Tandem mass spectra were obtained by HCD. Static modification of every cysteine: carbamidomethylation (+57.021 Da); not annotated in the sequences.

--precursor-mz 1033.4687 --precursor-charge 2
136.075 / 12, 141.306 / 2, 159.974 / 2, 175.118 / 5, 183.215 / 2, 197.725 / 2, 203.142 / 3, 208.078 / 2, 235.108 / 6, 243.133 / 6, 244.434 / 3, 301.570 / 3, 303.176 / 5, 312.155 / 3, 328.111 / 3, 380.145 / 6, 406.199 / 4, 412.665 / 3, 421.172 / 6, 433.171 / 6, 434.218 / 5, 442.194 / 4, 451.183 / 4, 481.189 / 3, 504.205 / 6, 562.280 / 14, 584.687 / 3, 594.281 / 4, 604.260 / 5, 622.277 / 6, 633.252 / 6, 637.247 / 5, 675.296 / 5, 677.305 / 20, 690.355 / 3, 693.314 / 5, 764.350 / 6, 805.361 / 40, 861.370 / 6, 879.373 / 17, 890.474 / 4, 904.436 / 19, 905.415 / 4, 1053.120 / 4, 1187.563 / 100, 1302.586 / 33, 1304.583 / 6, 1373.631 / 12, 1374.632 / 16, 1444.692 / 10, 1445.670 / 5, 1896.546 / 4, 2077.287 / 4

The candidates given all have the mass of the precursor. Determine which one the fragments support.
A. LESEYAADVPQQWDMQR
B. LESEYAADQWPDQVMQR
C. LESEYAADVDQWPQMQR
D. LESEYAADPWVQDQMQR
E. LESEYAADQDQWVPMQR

The answer is D. Matches among the b and y ions: 13 for A, 13 for B, 14 for C, 17 for D and 13 for E.

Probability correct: 0.99
Interpreted peaks: 136.075 = imm(Y) | 175.118 = y1 | 235.108 = int YA | 243.133 = b2 | 303.176 = y2 | 312.155 = b3-H2O | 380.145 = int SEY | 421.172 = int YAAD | 434.218 = y3 | 451.183 = int SEYA | 562.280 = y4 | 594.281 = y9^2 | 604.260 = b5-H2O | 622.277 = b5 | 675.296 = b6-H2O | 677.305 = y5 | 693.314 = b6 | 764.350 = b7 | 805.361 = y6 | 861.370 = b8-H2O | 879.373 = b8 | 904.436 = y7 | 1187.563 = y9 | 1302.586 = y10 | 1373.631 = y11 | 1374.632 = y11 13C | 1444.692 = y12